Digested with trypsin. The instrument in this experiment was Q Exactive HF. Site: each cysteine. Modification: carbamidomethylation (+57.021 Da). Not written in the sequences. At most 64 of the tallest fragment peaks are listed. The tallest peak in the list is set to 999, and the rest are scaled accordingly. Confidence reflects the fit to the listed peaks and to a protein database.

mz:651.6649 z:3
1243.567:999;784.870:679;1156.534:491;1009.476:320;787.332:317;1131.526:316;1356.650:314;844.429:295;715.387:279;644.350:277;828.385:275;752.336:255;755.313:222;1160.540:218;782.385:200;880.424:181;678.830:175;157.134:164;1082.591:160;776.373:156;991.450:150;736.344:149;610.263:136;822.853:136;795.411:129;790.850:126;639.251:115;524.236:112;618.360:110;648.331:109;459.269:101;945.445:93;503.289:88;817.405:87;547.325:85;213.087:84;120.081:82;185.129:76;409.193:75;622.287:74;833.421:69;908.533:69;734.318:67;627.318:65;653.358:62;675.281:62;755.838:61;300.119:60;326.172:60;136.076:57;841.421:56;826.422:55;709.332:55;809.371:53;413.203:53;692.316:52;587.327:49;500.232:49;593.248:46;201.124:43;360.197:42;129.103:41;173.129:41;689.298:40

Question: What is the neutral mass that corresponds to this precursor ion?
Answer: 1951.973 Da. Working: subtract the proton mass 1.00728 from the m/z, then multiply by 3.

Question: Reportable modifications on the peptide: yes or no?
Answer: None.

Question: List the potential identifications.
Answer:
  AILSPDLSFEKLDDMMK (0.99)

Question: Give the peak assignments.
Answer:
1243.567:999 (y10);784.870:679 (y13(2+));1156.534:491 (y9);1009.476:320 (y8);787.332:317 (n/a);1131.526:316 (n/a);1356.650:314 (y11);844.429:295 (n/a);715.387:279 (b13(2+));644.350:277 (n/a);828.385:275 (y14(2+));752.336:255 (y6);755.313:222 (n/a);1160.540:218 (n/a);782.385:200 (n/a);880.424:181 (y7);678.830:175 (y11(2+));157.134:164 (a2);1082.591:160 (n/a);776.373:156 (n/a);991.450:150 (y8-18);736.344:149 (y12(2+));610.263:136 (n/a);822.853:136 (n/a);795.411:129 (n/a);790.850:126 (n/a);639.251:115 (y5);524.236:112 (n/a);618.360:110 (n/a);648.331:109 (n/a);459.269:101 (n/a);945.445:93 (n/a);503.289:88 (n/a);817.405:87 (n/a);547.325:85 (n/a);213.087:84 (internal PD);120.081:82 (immonium F);185.129:76 (b2);409.193:75 (y3);622.287:74 (y10(2+));833.421:69 (n/a);908.533:69 (n/a);734.318:67 (y6-18);627.318:65 (n/a);653.358:62 (n/a);675.281:62 (n/a);755.838:61 (n/a);300.119:60 (internal SPD);326.172:60 (internal PDL);136.076:57 (n/a);841.421:56 (n/a);826.422:55 (n/a);709.332:55 (n/a);809.371:53 (n/a);413.203:53 (internal LSPD);692.316:52 (n/a);587.327:49 (n/a);500.232:49 (n/a);593.248:46 (n/a);201.124:43 (internal LS);360.197:42 (n/a);129.103:41 (y1-18);173.129:41 (internal LS-28);689.298:40 (n/a)

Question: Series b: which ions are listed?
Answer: b2 and b13.